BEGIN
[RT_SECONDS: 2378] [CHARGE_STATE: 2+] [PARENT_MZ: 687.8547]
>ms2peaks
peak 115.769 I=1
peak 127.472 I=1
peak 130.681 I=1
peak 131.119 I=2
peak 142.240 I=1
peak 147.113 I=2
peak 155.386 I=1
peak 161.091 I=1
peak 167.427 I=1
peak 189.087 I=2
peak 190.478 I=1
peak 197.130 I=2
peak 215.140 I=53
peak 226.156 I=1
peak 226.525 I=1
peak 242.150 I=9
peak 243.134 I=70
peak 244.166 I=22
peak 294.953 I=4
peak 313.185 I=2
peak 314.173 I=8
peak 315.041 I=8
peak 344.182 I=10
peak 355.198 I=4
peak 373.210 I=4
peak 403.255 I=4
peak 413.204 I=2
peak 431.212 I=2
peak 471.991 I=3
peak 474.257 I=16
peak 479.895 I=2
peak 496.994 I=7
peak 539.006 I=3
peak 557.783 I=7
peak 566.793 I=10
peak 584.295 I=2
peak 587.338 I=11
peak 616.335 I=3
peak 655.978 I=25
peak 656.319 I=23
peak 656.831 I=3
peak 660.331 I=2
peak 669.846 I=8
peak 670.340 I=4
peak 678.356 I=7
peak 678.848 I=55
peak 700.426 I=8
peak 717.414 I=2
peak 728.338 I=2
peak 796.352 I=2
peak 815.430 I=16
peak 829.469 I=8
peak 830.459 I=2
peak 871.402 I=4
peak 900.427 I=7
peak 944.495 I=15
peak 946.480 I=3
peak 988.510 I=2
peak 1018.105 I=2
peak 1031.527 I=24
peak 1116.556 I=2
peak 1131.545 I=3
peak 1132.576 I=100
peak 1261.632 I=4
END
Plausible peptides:
  LQ(deam)TSDELLTEPK (99%)
PTMs: deamidation on Q2; Elemental formula: C59H99N13O24; Calculated mass: 1373.6926 Da; Share of listed intensity explained: 69%; Cleavages seen: 10 of 11; Protein: RAD50-interacting protein 1 (RINT1, Q6NUQ1); Residues: 277-288; Precursor neutral mass: 1373.695 Da
Peaks accounted for:
* 1132.576 = y10
* 243.134 = b2
* 678.848 = parent-18^2
* 215.140 = a2
* 1031.527 = y9
* 244.166 = y2
* 474.257 = y4
* 944.495 = y8
* 587.338 = y5
* 566.793 = y10^2
* 344.182 = b3
* 829.469 = y7
* 700.426 = y6
* 557.783 = y10-18^2
* 373.210 = y3
* 355.198 = y3-18
* 1131.545 = b10
* 413.204 = b4-18
* 431.212 = b4
* 147.113 = y1
* 189.087 = internal-TS
* 226.156 = y2-18
* 161.091 = internal-TS-28

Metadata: Sample from Homo sapiens. Peptides were produced with trypsin as the protease. Fragmentation was done with HCD.